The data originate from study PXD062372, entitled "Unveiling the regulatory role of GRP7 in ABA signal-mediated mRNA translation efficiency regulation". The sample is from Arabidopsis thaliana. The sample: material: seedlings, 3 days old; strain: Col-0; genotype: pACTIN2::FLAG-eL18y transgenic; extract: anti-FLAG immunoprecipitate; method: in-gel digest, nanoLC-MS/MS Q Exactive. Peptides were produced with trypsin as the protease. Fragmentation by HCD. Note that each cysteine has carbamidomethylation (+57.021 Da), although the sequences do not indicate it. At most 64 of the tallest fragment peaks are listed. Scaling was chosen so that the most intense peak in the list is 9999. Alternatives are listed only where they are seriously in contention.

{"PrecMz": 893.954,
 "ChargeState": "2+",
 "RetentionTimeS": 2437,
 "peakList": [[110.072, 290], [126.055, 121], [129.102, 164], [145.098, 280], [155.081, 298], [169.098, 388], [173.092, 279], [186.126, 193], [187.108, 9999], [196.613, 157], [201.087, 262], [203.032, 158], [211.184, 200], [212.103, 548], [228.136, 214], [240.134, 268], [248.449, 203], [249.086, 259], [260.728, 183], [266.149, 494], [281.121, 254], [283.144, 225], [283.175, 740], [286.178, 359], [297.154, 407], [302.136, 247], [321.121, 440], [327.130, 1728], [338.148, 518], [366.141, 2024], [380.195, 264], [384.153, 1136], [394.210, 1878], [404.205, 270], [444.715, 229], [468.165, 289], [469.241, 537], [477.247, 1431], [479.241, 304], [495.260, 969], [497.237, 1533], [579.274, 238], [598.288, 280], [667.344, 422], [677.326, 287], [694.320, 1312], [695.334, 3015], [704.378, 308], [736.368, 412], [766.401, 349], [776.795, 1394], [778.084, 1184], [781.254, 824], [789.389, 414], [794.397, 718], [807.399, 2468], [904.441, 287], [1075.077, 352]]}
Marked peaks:
ion	m/z
y2 +PA	187.108
y3 +V	286.178
b2 +GP	155.081
b3 +G	212.103
b5 +GD	384.153
b6 +I	497.237
b9 +PAA	736.368
b10 +A	807.399
b11 +P	904.441
y2-H2O	169.098
b5-H2O	366.141
b10-H2O	789.389
a6	469.241
int TA-CO	145.098
int TA	173.092
int AE	201.087
int PAA	240.134
int APP	266.149
int PAQ	297.154
int TAE	302.136
int PGGD	327.130
int PPAQ	394.210
int PPAQT	495.260
int PAQTAE	598.288
Proposed peptide: GPGGDIPAAAPPAQTAEVPA
Confidence in the match: very likely
Molecular formula: C78H123N21O27
Theoretical neutral mass: 1785.8897 Da
Protein: Large ribosomal subunit protein eL19y (RPL19C, P49693)
Location: 184-203
Precursor neutral mass: 1785.893 Da
Residues whose order the peaks leave open: G1-P2, G4-D5, P7-A9, P12-E17, P19-A20